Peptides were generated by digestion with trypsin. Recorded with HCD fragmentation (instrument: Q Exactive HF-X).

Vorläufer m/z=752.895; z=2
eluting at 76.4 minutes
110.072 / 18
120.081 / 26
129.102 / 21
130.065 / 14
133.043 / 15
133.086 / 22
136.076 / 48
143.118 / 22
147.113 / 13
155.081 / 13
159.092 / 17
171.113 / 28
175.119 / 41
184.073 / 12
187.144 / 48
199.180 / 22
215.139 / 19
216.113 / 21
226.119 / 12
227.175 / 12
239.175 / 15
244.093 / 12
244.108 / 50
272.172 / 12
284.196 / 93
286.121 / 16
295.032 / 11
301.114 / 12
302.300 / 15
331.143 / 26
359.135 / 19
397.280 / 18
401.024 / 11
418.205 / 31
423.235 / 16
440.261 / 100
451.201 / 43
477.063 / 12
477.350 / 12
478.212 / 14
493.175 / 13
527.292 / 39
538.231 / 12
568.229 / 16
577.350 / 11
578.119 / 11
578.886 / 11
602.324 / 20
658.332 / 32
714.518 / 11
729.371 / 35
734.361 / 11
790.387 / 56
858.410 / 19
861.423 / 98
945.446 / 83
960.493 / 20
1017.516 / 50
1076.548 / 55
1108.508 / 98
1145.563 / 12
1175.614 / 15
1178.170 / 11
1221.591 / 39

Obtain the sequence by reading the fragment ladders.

The precursor's neutral mass is 1503.775 Da, given m/z 752.895 and charge 2+.

y series, read from the C-terminus, starting from water plus a proton (19.018):
y1 175.119: +156.101 = R
y(n) 440.261: +265.142 = perhaps H + K (order unknown)
y(n) 527.292: +87.031 = S
y(n) 658.332: +131.040 = M
y(n) 729.371: +71.039 = A
y(n) 858.410: +129.039 = E
y(n) 945.446: +87.036 = S
y(n) 1108.508: +163.062 = Y
y(n) 1221.591: +113.083 = L/I
Step from the final y ion to the whole peptide (MH+): 283.19 = a stretch that the mass alone does not identify

The b ions, taken from the N-terminus, build up from a proton (1.007):
b2 171.113: +170.106 = perhaps A + V, or G + L/I (order unknown)
b3 284.196: +113.083 = L/I
b4 397.280: +113.084 = L/I

Result: [gap 170.106]LLYSEAMS[gap 265.142]R, incomplete where a mass is shown. Mass does not tell L from I, so L stands for either.

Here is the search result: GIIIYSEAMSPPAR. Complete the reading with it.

GI weighs 170.106, for the gap of 170.106.
PPA weighs 265.143, for the gap of 265.142.
Its calculated mass is 1503.776 Da, and the precursor gives 1503.775.

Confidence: 0.99
Assigned peaks:
imm. Y: 136.076
a2: 143.118
b2: 171.113
y1: 175.119
internal II-28: 199.180
internal II: 227.175
b3: 284.196
b4: 397.280
y4-17: 423.235
y4: 440.261
y5: 527.292
y6: 658.332
y7: 729.371
y8: 858.410
y9: 945.446
b9-18: 960.493
y10: 1108.508
y11: 1221.591
Further peaks fit a co-eluting peptide: GWDQGVAGMAIGGER, 2+, precursor 752.35. Ions: b2 244.108, b3 359.135, y4 418.205, y6 602.324, y8 790.387, y9 861.423, y11 1017.516